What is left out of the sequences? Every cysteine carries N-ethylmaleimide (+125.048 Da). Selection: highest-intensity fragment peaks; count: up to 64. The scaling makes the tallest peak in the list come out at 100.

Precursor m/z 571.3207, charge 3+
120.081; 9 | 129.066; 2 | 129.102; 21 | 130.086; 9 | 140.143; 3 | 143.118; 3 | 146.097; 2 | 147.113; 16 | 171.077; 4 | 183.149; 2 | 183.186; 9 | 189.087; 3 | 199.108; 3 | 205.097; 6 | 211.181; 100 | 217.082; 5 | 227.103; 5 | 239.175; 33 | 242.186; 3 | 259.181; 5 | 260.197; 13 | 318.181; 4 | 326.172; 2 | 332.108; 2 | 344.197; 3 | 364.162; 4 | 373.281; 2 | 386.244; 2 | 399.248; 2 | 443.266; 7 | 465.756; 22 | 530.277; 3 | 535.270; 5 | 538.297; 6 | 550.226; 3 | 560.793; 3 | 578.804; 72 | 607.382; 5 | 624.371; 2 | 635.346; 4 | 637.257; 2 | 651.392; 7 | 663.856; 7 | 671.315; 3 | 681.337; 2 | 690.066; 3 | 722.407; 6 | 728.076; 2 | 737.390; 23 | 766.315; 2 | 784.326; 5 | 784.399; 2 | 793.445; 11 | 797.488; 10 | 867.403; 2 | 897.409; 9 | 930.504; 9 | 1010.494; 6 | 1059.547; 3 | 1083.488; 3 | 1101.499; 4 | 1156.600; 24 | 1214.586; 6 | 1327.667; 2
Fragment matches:
147.113,y1
260.197,y2
373.281,y3
607.382,y5
722.407,y6
793.445,y7
930.504,y8
465.756,y8^2
1059.547,y9
530.277,y9^2
1156.600,y10
578.804,y10^2
635.346,y11^2
663.856,y12^2
737.390,y13^2
239.175,b2
386.244,b3
443.266,b4
129.102,y1-18
130.086,y1-17
242.186,y2-18
211.181,a2
199.108,PE-28 internal
205.097,FG internal
227.103,PE internal
318.181,LFG internal
364.162,PEH internal
550.226,PEHAD internal
637.257,PEHADS internal
120.081,F immonium
Candidates:
- [+26.0157]-VLFGIPEHADSFILK, probability 0.85
Modified residues: an acetaldehyde adduct on the N-terminus
Monoisotopic mass: 1710.9345 Da
Mass error: +3.4 ppm
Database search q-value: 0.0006
Species: Drosophila melanogaster
Residues the ladder does not order: V1-L2, S11-F12

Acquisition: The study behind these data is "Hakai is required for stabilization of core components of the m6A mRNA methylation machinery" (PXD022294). Species: Drosophila melanogaster. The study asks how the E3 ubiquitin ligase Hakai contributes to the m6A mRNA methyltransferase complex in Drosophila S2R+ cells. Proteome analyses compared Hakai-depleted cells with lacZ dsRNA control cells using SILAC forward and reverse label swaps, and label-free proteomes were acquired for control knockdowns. Digest: trypsin. MS instrument: Q Exactive Plus | fragmentation: HCD.